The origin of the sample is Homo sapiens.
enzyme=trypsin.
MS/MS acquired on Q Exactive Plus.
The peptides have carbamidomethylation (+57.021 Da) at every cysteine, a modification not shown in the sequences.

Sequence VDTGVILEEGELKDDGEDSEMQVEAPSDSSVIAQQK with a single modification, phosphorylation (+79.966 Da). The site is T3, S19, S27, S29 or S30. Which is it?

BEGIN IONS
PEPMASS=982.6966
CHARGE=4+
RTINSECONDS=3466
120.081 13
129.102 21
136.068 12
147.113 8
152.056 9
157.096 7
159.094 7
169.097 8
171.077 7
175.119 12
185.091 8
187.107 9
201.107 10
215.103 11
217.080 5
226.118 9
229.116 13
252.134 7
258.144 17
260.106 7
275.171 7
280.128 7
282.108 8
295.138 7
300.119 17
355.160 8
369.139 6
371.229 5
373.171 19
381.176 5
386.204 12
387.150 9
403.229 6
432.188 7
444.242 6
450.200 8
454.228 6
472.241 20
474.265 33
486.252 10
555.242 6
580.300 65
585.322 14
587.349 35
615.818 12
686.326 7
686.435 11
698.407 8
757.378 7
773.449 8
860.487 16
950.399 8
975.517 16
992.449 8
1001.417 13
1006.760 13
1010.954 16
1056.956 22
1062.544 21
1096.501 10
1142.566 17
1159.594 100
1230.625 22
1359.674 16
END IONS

S19, not S27, is consistent with y11^2 at 580.300, y11 at 1159.594 and y12 at 1230.625. Placement on S19 fits y11^2 at 580.300, y11 at 1159.594 and y12 at 1230.625; placement on S29 does not. The observation of y11^2 at 580.300, y11 at 1159.594 and y12 at 1230.625 is consistent with S19 and inconsistent with S30. The modification is assigned to S19: VDTGVILEEGELKDDGEDS(+79.97)EMQVEAPSDSSVIAQQK.

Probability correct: 99%
Peak assignments:
147.11: y1
275.17: y2
403.23: y3
474.27: y4
587.35: y5
773.45: y7
860.49: y8
975.52: y9
1062.54: y10
1159.59: y11
580.30: y11^2
1230.63: y12
615.82: y12^2
1359.67: y13
215.10: b2
373.17: b4
472.24: b5
585.32: b6
698.41: b7
1142.57: b11
129.10: y1-H2O
258.14: y2-NH3
386.20: y3-NH3
355.16: b4-H2O
454.23: b5-H2O
992.45: b19-H3PO4^2
187.11: a2
444.24: a5
157.10: int(GV)
169.10: int(AP)
185.09: int(PS)
217.08: int(DT)
229.12: int(VE)
260.11: int(MQ)
282.11: int(PSD-H2O)
300.12: int(PSD)
371.23: int(ELK)
387.15: int(PSDS)
486.25: int(ELKD)